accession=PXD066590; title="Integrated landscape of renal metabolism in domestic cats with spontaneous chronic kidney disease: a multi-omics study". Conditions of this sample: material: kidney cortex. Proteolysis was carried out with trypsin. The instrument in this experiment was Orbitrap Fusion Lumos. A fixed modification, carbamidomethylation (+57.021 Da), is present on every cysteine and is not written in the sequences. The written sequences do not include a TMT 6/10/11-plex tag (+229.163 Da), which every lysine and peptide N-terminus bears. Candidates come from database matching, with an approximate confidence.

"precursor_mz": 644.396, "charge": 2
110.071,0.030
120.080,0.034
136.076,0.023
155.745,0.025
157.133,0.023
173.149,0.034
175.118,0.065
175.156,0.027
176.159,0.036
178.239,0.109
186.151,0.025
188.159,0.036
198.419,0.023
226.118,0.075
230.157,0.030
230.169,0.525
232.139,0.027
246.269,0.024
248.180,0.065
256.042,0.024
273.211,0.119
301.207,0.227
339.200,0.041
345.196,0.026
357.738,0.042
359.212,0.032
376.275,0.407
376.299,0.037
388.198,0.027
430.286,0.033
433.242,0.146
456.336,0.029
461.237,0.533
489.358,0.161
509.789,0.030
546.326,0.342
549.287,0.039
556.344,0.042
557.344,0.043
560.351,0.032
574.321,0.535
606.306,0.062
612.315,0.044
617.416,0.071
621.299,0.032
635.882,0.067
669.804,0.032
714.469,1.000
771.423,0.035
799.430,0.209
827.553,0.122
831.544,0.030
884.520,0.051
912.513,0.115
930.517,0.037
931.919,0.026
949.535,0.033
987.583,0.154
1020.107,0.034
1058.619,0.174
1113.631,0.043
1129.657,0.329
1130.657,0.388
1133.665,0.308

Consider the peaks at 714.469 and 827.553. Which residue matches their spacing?
The spacing comes out at 113.084. That corresponds to leucine or isoleucine (L/I), residue mass 113.084.

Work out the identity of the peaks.
- y1, 376.275
- y2, 489.358
- y3, 617.416
- y4, 714.469
- y4 2+, 357.738
- y5, 827.553
- y6, 987.583
- b1, 301.207
- b2, 461.237
- b3, 574.321
- b5, 799.430
- b6, 912.513
- a1, 273.211
- a2, 433.242
- a3, 546.326
- a6, 884.520
- p-NH3 2+, 635.882
- int PQ, 226.118
- int LPQ, 339.200
- intact tag, 230.169

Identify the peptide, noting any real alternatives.
ACLPQIK - secure

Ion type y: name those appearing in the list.
y1, y2, y3, y4, y5 and y6.

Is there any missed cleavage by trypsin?
Zero missed sites.

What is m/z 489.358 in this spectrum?
m/z 489.358 is y2: the last 2 residues (IK), charge 1+.